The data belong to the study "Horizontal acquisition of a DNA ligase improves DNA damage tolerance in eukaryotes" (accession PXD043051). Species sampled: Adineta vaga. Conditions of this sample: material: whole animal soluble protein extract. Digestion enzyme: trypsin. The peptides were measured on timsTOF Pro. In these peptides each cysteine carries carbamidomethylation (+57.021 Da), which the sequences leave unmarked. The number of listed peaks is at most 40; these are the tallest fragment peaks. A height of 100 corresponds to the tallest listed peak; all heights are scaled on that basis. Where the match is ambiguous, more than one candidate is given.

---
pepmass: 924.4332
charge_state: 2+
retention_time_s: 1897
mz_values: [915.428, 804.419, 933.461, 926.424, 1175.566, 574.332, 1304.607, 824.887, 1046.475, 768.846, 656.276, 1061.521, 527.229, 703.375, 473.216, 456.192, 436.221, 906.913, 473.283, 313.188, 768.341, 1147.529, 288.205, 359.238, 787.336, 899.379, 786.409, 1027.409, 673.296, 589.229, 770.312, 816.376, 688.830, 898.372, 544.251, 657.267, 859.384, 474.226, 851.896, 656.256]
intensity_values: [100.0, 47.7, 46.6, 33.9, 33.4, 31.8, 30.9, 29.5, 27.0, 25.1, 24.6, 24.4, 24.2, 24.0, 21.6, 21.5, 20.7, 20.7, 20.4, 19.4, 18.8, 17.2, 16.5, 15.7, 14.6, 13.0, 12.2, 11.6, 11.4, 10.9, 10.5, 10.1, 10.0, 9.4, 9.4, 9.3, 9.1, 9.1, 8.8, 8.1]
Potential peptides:
* QALCAENQETETNALR - 99%
Molecular formula: C73H122N24O30S
Monoisotopic mass: 1846.8479 Da
Mass error: +2.1 ppm
Share of listed intensity explained: 78%
Backbone bonds with an ion: 13 of 15
Precursor neutral mass: 1846.852 Da
Stretches of unproven order: Q1-A2, L15-R16
Fragment assignments: 288.205 is y2, 313.188 is b3, 359.238 is y3, 456.192 is b4-NH3, 473.216 is b4, 473.283 is y4, 527.229 is b5-NH3, 544.251 is b5, 574.332 is y5, 656.276 is b6-NH3, 673.296 is b6, 703.375 is y6, 768.341 is y13++, 768.846 is y13++ isotope, 770.312 is b7-NH3, 786.409 is y7-H2O, 787.336 is b7, 804.419 is y7, 816.376 is y14-NH3++, 824.887 is y14++, 851.896 is y15-NH3++, 898.372 is b8-NH3, 915.428 is precursor-H2O++, 933.461 is y8, 1027.409 is b9-NH3, 1061.521 is y9, 1175.566 is y10, 1304.607 is y11